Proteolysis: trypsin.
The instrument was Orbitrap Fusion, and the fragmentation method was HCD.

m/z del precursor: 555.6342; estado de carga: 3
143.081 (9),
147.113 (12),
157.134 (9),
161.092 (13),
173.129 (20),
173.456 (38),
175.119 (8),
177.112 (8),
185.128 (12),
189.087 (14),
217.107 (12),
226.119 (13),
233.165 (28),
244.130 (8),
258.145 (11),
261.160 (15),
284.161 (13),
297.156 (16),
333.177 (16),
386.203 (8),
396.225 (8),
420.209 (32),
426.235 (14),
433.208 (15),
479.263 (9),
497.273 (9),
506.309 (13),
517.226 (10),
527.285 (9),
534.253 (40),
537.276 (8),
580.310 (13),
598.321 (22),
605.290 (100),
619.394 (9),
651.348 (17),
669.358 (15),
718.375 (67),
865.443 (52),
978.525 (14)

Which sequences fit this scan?
TSIAAATALFLANSGEK
Confidence: 0.99

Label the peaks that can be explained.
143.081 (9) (internal AA),
147.113 (12) (y1),
157.134 (9) (internal IA-CO),
161.092 (13) (a2),
173.129 (20) (n/a),
173.456 (38) (n/a),
175.119 (8) (n/a),
177.112 (8) (n/a),
185.128 (12) (internal IA),
189.087 (14) (b2),
217.107 (12) (n/a),
226.119 (13) (internal AAT-H2O),
233.165 (28) (internal LF-CO),
244.130 (8) (internal AAT),
258.145 (11) (y2-H2O),
261.160 (15) (internal LF),
284.161 (13) (b3-H2O),
297.156 (16) (n/a),
333.177 (16) (y3),
386.203 (8) (internal LANS),
396.225 (8) (n/a),
420.209 (32) (y4),
426.235 (14) (b5-H2O),
433.208 (15) (n/a),
479.263 (9) (n/a),
497.273 (9) (b6-H2O),
506.309 (13) (n/a),
517.226 (10) (y5-NH3),
527.285 (9) (n/a),
534.253 (40) (y5),
537.276 (8) (n/a),
580.310 (13) (n/a),
598.321 (22) (b7-H2O),
605.290 (100) (y6),
619.394 (9) (n/a),
651.348 (17) (n/a),
669.358 (15) (b8-H2O),
718.375 (67) (y7),
865.443 (52) (y8),
978.525 (14) (y9)

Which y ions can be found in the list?
y1, y3, y4, y5, y6, y7, y8 and y9.